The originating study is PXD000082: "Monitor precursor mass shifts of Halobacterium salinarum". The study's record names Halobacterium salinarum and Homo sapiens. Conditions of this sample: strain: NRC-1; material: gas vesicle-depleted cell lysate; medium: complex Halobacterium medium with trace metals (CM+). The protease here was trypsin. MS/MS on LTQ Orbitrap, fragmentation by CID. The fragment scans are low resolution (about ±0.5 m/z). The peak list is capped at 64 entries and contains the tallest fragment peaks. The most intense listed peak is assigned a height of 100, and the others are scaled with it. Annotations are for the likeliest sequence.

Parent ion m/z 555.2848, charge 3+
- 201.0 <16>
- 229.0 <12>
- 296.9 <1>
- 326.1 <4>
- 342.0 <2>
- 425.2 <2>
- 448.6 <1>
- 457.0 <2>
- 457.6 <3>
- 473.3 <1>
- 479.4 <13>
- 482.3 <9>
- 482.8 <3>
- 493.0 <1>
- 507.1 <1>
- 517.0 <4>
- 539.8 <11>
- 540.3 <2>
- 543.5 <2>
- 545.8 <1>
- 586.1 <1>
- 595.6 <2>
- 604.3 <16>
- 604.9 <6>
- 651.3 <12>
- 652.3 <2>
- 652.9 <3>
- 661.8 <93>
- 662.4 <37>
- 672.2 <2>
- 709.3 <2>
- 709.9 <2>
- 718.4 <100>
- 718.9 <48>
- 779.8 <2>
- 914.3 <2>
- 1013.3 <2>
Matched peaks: a2 (201.0) | b2 (229.0) | y5^2+ (326.1) | b8^2+ (457.6) | y12^3+ (479.4) | y8^2+ (482.3) | y13^3+ (517.0) | y9^2+ (539.8) | y10^2+ (604.3) | y5 (651.3) | y5 13C (652.3) | y11-H2O^2+ (652.9) | y11^2+ (661.8) | y12^2+ (718.4) | b8 (914.3) | b9 (1013.3)
First choice: DLIDEDGRVPEHLR
Confidence: near certain, 99%
Modifications: none
Formula: C70H114N22O25
Monoisotopic mass: 1662.8325 Da
Precursor mass error: +0.0 ppm
Intensity explained: 71%
Backbone bonds with an ion: 8 of 13
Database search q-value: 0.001
Protein's organism: Halobacterium salinarum